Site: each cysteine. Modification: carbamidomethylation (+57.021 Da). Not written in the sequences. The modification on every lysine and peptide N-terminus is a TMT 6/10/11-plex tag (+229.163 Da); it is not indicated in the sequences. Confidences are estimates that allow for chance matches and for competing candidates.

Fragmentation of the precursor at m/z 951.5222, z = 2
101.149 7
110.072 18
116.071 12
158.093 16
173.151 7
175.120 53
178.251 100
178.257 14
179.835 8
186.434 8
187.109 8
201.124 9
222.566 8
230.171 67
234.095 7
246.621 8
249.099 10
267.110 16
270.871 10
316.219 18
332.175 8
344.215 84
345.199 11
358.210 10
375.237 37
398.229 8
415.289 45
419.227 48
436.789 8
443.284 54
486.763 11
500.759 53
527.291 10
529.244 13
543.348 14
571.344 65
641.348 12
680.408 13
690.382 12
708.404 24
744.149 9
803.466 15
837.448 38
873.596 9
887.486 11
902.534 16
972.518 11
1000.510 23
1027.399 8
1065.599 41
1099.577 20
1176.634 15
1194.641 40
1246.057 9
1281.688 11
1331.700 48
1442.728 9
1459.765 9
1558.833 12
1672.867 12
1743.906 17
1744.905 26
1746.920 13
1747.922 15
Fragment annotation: 175.120 y1; 375.237 y3; 690.382 y6; 803.466 y7; 902.534 y8; 1065.599 y9; 1194.641 y10; 1331.700 y11; 1459.765 y12; 1558.833 y13; 344.215 b1; 443.284 b2; 571.344 b3; 708.404 b4; 837.448 b5; 1000.510 b6; 1099.577 b7; 158.093 y1-NH3; 358.210 y3-NH3; 1176.634 y10-H2O; 1442.728 y12-NH3; 1281.688 b9-H2O; 641.348 b9-H2O^2; 316.219 a1; 415.289 a2; 543.348 a3; 680.408 a4; 972.518 a6; 187.109 internal SV; 201.124 internal LS; 249.099 internal HE-H2O; 267.110 internal HE; 529.244 internal HEYV; 110.072 Imm-H; 230.171 whole tag
Proposed sequence: NVQHEYVLSVESLR
Match confidence: near certain, 99%
Formula: C81[13C]4H137N22[15N]O26; Error: +4.7 ppm; Bond coverage: 10 of 13; From protein: Binding-protein-dependent transport systems inner membrane component (Dhaf_2658, B8FW72); Protein positions: 145-158

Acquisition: Sampled organism(s): Desulfitobacterium hafniense DCB-2. The sample: strain: DCB-2; material: cells; extract: OFF-Gel peptide fraction; fraction: 05. Proteolysis: trypsin. Run on Orbitrap Fusion Lumos, fragmented with HCD.